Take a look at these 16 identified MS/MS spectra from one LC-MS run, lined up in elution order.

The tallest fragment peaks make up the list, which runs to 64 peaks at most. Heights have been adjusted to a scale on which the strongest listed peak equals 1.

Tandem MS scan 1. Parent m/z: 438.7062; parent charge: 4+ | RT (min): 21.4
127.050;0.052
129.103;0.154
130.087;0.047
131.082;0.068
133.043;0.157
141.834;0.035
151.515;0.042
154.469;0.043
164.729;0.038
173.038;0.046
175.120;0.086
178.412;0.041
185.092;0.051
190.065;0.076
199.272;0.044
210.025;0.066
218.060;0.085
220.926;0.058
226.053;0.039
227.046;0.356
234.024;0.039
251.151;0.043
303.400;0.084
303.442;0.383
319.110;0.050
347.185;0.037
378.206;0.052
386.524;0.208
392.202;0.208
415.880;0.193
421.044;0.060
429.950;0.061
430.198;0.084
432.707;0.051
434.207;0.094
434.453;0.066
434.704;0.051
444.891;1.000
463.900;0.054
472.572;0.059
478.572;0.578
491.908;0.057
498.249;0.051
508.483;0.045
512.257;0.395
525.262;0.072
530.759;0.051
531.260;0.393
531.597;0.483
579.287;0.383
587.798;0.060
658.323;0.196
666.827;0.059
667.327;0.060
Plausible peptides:
  C[Carbamidomethyl]GTTSAPGRATC[Carbamidomethyl]RNSR 0.95
What each peak is: 444.89 is y12+++, 478.57 is y13+++, 531.60 is y15+++ M+1, 512.26 is y14+++, 531.26 is y15+++, 579.29 is y10-NH3++, 392.20 is y10+++, 658.32 is y12-NH3++, 415.88 is y11+++, 133.04 is a1+, 434.21 is precursor-H2O++++, 175.12 is y1+, 218.06 is b2+, 190.07 is a2+, 434.45 is precursor-NH3++++, 587.80 is y10++, 667.33 is y12++ M+1, 666.83 is y12++, 434.70 is precursor-NH3++++ M+1, 530.76 is y9-NH3++, 432.71 is y7++, 319.11 is b3+

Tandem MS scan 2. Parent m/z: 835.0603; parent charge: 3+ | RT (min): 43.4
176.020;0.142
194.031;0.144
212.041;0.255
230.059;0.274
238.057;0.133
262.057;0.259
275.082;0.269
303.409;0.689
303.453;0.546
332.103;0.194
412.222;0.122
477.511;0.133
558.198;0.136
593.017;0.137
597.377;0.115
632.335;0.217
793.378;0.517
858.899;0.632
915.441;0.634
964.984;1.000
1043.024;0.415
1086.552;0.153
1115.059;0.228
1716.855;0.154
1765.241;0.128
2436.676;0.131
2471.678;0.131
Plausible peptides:
  C[Carbamidomethyl]NGSGVVLMGQQHTHQHGGAGGSVK 0.90
What each peak is: 964.98 is y19++, 915.44 is y18++, 858.90 is y17++, 793.38 is y16++, 1043.02 is y21++, 275.08 is b2+, 1115.06 is y23++, 632.34 is y8+, 332.10 is b3+, 1086.55 is y22++, 558.20 is b6-NH3+

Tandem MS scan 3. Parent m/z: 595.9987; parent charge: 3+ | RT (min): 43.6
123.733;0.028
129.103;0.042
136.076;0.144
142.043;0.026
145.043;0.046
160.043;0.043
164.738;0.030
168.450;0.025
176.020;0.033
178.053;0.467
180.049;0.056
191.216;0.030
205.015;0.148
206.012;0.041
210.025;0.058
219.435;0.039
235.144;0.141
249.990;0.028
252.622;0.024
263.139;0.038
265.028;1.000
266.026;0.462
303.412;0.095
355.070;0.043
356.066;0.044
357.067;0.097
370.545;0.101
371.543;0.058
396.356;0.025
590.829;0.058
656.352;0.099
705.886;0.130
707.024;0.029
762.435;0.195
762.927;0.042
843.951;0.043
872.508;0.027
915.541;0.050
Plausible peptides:
  VYIVMHQKQKENLR 0.90
What each peak is: 762.44 is y12++, 136.08 is Y immonium, 235.14 is a2+, 705.89 is y11++, 656.35 is y10++, 590.83 is y9++, 915.54 is y7+, 843.95 is y13++, 263.14 is b2+

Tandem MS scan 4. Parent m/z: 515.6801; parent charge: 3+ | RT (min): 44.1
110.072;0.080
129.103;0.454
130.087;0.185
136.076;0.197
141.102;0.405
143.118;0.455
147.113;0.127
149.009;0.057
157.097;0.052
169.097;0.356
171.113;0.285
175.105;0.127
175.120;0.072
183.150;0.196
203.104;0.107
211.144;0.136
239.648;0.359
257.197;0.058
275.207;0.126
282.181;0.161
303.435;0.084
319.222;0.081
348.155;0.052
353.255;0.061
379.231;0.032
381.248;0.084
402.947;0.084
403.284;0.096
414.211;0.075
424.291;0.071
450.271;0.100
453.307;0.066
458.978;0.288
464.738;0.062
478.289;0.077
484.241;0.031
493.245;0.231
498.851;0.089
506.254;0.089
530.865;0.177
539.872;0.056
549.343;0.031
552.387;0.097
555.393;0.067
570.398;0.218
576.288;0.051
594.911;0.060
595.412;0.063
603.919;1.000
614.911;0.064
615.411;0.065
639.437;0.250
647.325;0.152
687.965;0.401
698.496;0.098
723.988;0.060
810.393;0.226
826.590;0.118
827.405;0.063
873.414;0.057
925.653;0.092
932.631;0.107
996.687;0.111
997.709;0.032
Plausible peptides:
  VAPAPLAVKKPVVKK 0.99
What each peak is: 603.92 is y11++, 143.12 is a2+, 129.10 is y1-H2O+, 687.97 is y13++, 458.98 is y13+++, 171.11 is b2+, 639.44 is y12++, 570.40 is y5+, 130.09 is y1-NH3+, 282.18 is int(APL), 147.11 is y1+, 275.21 is y2+, 826.59 is y7+, 996.69 is y9+, 450.27 is int(PAPLA), 698.50 is y6+, 925.65 is y8+, 498.85 is y9++, 381.25 is int(PLAV), 424.29 is int(KPVV), 555.39 is y10++, 595.41 is y11-NH3++, 257.20 is y2-H2O+, 549.34 is b6+

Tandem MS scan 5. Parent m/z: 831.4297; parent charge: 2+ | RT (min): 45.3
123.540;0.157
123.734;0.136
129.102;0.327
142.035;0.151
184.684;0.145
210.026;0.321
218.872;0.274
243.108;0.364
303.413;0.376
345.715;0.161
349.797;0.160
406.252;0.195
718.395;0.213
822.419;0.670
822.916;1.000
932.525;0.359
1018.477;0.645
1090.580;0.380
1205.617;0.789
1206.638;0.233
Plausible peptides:
  QNTIDSATIKENTAR 0.90
What each peak is: 822.92 is precursor-NH3++, 1205.62 is y11+, 822.42 is precursor-H2O++, 1090.58 is y10+, 243.11 is b2+, 932.53 is y8+, 718.40 is y6+

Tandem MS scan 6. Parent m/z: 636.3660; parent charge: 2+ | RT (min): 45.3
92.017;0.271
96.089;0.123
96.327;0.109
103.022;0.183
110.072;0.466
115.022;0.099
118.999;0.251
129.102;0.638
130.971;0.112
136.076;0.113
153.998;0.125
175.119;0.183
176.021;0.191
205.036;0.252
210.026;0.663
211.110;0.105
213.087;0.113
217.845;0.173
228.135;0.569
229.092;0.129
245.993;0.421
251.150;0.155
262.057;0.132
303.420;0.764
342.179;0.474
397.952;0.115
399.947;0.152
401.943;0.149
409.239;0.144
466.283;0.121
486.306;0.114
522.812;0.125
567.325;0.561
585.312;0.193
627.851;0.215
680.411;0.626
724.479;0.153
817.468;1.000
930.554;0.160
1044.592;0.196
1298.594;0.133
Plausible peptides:
  LNNLHLTKYR 0.99
What each peak is: 817.47 is y6+, 680.41 is y5+, 228.14 is b2+, 567.33 is y4+, 342.18 is b3+, 110.07 is H immonium, 627.85 is precursor-NH3++, 1044.59 is y8+, 175.12 is y1+, 930.55 is y7+, 251.15 is int(LH), 409.24 is y6++, 229.09 is int(NN), 466.28 is y3+, 136.08 is Y immonium, 211.11 is b2-NH3+

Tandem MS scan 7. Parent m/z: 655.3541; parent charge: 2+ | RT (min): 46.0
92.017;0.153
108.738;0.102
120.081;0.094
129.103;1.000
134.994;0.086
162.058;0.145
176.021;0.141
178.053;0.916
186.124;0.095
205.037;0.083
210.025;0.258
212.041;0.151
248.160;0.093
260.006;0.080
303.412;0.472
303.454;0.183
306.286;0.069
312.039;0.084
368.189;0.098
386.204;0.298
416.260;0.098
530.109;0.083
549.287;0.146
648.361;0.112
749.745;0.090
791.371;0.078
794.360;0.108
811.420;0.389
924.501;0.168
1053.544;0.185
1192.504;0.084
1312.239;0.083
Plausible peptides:
  AGKEIYVSDVTK 0.99
What each peak is: 129.10 is y1-H2O+, 811.42 is y7+, 386.20 is b4+, 1053.54 is y9+, 924.50 is y8+, 549.29 is y5+, 648.36 is y6+, 368.19 is b4-H2O+, 248.16 is y2+

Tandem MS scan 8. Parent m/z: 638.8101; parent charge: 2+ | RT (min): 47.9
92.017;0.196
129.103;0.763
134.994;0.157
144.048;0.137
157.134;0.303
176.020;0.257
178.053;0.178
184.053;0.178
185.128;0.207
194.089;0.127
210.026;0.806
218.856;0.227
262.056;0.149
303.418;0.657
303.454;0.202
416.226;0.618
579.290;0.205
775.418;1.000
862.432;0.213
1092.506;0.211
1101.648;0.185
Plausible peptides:
  LADDSPVYPSGR 0.90
What each peak is: 775.42 is y7+, 416.23 is y4+, 157.13 is a2+, 862.43 is y8+, 1092.51 is y10+, 185.13 is b2+, 579.29 is y5+

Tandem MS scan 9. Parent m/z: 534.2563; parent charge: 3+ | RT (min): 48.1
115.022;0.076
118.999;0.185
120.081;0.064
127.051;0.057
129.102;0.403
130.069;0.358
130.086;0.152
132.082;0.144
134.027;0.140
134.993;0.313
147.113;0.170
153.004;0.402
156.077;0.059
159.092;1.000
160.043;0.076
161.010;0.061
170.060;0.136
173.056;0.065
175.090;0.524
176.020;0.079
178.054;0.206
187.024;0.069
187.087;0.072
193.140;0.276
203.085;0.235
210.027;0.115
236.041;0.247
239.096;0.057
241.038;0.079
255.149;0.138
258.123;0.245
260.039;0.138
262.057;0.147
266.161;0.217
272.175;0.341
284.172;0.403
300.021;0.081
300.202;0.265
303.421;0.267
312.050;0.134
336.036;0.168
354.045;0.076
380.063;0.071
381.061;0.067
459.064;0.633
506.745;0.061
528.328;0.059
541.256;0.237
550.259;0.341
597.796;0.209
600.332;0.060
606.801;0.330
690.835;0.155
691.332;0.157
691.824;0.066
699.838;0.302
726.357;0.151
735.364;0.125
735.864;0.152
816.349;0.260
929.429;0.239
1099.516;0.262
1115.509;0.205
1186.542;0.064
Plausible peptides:
  MAWLSEQERADHK 0.99
What each peak is: 159.09 is W immonium, 175.09 is a2+, 284.17 is y2+, 129.10 is y1-H2O+, 550.26 is y9++, 606.80 is y10++, 699.84 is y11++, 1099.52 is y9+, 541.26 is y9-H2O++, 203.09 is b2+, 266.16 is y2-H2O+, 597.80 is y10-H2O++, 147.11 is y1+, 691.33 is y11-NH3++, 690.84 is y11-H2O++, 735.86 is y12++ M+1, 130.09 is y1-NH3+, 726.36 is y12-H2O++, 735.36 is y12++, 506.75 is y8++

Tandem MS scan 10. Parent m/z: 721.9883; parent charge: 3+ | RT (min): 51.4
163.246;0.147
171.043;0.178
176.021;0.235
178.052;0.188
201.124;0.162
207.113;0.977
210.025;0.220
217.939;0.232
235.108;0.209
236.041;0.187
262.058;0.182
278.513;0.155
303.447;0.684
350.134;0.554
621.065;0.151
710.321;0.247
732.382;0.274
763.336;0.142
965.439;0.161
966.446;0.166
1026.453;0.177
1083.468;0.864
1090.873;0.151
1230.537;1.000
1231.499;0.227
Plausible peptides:
  YADIDNNKFGGMQSNNYGR 0.90
What each peak is: 1230.54 is y11+, 207.11 is a2+, 1083.47 is y10+, 350.13 is b3+, 710.32 is y6+, 235.11 is b2+, 1026.45 is y9+, 965.44 is y17++

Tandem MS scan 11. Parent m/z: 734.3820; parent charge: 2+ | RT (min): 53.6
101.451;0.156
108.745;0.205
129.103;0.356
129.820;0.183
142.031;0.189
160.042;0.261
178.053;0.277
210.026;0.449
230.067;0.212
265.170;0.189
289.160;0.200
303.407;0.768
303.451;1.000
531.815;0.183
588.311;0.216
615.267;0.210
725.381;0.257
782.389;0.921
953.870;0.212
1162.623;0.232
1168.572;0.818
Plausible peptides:
  ISVGESLGHIADRN 0.90
What each peak is: 782.39 is y7+, 1168.57 is y11+, 725.38 is y6+, 588.31 is y5+, 289.16 is y2+

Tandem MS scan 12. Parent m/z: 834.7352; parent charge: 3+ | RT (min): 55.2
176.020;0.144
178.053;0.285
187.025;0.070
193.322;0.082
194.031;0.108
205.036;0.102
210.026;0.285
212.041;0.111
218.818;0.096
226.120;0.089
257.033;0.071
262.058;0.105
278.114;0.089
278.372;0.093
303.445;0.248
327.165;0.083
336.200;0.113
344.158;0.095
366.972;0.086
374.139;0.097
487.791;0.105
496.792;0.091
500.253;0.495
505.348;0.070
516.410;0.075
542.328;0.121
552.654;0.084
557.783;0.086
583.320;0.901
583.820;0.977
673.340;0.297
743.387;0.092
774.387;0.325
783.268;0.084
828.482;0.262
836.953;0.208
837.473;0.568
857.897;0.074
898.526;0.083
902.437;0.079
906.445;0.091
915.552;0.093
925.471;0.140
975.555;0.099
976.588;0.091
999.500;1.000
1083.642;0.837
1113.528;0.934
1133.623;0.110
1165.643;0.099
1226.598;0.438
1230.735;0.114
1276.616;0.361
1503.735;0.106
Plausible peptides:
  VVHPSFGSNMGIYNPQTNQQQR 0.90
What each peak is: 999.50 is y8+, 1113.53 is b11+, 500.25 is y8++, 1226.60 is b12+, 1276.62 is y10+, 774.39 is y6+, 673.34 is y5+, 336.20 is b3+, 344.16 is int(QTN), 906.45 is b17-H2O++, 327.17 is int(PQT), 902.44 is y7+

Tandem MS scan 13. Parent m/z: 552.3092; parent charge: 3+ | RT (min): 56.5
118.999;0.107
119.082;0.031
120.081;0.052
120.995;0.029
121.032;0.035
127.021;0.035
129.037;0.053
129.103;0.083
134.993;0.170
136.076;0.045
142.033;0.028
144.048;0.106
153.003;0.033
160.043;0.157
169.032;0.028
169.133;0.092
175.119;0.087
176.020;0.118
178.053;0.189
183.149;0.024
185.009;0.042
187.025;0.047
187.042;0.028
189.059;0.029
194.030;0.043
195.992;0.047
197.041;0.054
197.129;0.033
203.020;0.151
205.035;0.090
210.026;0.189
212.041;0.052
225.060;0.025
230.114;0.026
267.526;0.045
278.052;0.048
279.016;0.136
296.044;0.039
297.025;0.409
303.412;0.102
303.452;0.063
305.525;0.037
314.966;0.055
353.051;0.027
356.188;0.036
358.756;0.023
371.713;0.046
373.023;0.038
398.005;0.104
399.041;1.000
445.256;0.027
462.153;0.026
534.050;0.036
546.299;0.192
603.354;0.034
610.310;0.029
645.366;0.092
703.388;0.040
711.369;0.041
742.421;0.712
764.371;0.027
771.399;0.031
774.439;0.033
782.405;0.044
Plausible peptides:
  TQSTPITALPVTAAQR 0.90
What each peak is: 742.42 is y7+, 546.30 is y5+, 645.37 is y6+, 175.12 is y1+, 371.71 is y7++, 782.41 is b8-H2O+, 711.37 is b7-H2O+, 445.26 is y4+, 230.11 is b2+

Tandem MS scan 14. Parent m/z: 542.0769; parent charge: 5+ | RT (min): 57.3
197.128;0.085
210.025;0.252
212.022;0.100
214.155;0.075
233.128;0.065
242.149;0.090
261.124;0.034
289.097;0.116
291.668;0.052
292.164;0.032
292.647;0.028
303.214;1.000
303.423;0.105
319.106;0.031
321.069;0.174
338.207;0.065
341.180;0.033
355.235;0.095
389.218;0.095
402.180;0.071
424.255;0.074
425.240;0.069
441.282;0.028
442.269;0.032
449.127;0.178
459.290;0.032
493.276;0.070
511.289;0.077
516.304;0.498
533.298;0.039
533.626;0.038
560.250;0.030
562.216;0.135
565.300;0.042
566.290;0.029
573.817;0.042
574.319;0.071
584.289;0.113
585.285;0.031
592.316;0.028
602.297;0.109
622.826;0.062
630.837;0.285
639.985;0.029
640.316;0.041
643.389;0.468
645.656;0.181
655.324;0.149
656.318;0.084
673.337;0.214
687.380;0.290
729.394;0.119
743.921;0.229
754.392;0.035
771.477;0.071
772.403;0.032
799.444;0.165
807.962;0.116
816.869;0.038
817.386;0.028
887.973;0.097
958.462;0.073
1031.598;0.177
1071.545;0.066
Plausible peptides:
  QLLSC[Carbamidomethyl]AVC[Carbamidomethyl]C[Carbamidomethyl]QLLNDPYKPKDKR 0.99
What each peak is: 303.21 is y2+, 516.30 is y8++, 643.39 is y5+, 687.38 is y11++, 630.84 is y10++, 743.92 is y12++, 673.34 is b6+, 645.66 is y15+++, 449.13 is int(C[Carbamidomethyl]C[Carbamidomethyl]Q), 1031.60 is y8+, 321.07 is int(C[Carbamidomethyl]C[Carbamidomethyl]), 799.44 is y13-NH3++, 655.32 is b6-H2O+, 729.39 is int(PYKPKD), 289.10 is int(C[Carbamidomethyl]Q), 807.96 is y13++, 584.29 is b5-H2O+, 602.30 is b5+, 887.97 is y14++, 355.24 is b3+, 389.22 is int(PYK), 242.15 is b2+, 214.16 is a2+, 424.26 is b4-H2O+, 402.18 is int(C[Carbamidomethyl]QL), 771.48 is y6+, 425.24 is b4-NH3+, 338.21 is b3-NH3+, 233.13 is int(PY-CO), 565.30 is y9-NH3++, 573.82 is y9++, 754.39 is b7-H2O+, 261.12 is int(PY), 341.18 is int(PKD), 292.16 is int(YK), 772.40 is b7+, 442.27 is b4+, 319.11 is int(SC[Carbamidomethyl]A), 592.32 is y14+++

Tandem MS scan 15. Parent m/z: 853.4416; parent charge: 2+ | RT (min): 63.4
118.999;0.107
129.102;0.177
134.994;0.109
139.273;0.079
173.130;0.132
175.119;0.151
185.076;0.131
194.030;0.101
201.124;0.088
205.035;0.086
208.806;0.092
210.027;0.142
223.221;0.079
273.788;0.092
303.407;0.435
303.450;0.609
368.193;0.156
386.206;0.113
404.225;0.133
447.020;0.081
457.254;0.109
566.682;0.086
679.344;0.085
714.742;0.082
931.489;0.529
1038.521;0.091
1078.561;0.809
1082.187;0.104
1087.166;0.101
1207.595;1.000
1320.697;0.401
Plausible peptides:
  LANSIEFGDEILTQR 0.90
What each peak is: 1207.60 is y10+, 1078.56 is y9+, 931.49 is y8+, 1320.70 is y11+, 368.19 is b4-H2O+, 175.12 is y1+, 404.23 is y3+, 173.13 is int(SI-CO), 386.21 is b4+, 201.12 is int(SI)

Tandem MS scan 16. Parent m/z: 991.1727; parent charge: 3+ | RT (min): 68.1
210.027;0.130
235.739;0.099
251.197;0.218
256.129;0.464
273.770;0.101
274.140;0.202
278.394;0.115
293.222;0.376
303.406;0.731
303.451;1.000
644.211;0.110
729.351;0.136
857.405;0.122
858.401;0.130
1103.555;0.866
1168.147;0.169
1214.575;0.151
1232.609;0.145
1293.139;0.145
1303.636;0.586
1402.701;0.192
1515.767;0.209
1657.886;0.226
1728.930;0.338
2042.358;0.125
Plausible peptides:
  TTALAAGTVEGDGVAAALVAEPEGMWKEVK 0.90
What each peak is: 1103.56 is y9+, 1303.64 is y11+, 256.13 is b3-H2O+, 1728.93 is y16+, 1657.89 is y15+, 1515.77 is y13+, 274.14 is b3+, 1402.70 is y12+, 1214.58 is y10-H2O+, 1232.61 is y10+, 1293.14 is y26++

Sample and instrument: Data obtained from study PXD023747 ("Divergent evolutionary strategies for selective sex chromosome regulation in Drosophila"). In terms of species, the sample is from Drosophila virilis. Recorded for this sample: treatment: FLAG pull-down of MSL2vir-FLAG; extract: anti-FLAG affinity purification, on-bead tryptic digest. Proteolysis was carried out with trypsin. Which instrument and fragmentation? Q Exactive HF and HCD.